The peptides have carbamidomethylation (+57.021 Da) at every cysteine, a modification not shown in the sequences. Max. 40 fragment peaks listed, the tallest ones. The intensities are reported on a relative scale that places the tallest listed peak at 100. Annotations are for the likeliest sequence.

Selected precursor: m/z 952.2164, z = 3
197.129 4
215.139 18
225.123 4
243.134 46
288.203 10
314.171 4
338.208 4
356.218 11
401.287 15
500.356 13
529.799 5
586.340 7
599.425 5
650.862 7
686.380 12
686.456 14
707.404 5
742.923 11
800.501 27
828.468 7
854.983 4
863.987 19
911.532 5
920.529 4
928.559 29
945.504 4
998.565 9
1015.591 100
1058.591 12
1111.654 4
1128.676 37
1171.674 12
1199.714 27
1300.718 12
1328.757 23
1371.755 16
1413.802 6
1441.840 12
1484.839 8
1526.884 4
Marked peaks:
y2 288.203
y3 401.287
y4 500.356
y5 599.425
y6 686.456
y7 800.501
y8 928.559
y9 1015.591
y10 1128.676
y11 1199.714
y12 1328.757
y13 1441.840
b2 243.134
b3 356.218
b10 1171.674
b10^2+ 586.340
b11 1300.718
b11^2+ 650.862
b12 1413.802
b12^2+ 707.404
b13 1526.884
b14^2+ 828.468
b15^2+ 863.987
b16^2+ 920.529
y8-17 911.532
y9-17 998.565
y10-17 1111.654
b2-18 225.123
b3-18 338.208
b15-18^2+ 854.983
a2 215.139
internal-PV 197.129
internal-LEA 314.171
Likeliest peptide: ELLPVKKFESEILEAISQNSVVIIR [high]
Formula: C130H220N32O39 | Theoretical neutral mass: 2853.6215 Da | Precursor mass error: +2.0 ppm | Explained intensity: 88% | Source protein: ATP-dependent RNA helicase A (DHX9, Q08211) | Observed mass: 2853.627 Da | Stretches of unproven order: E1-L2, P4-S10, I24-R25

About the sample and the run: Sample organism: Homo sapiens. The peptides result from digestion with trypsin. Precursors were fragmented using HCD.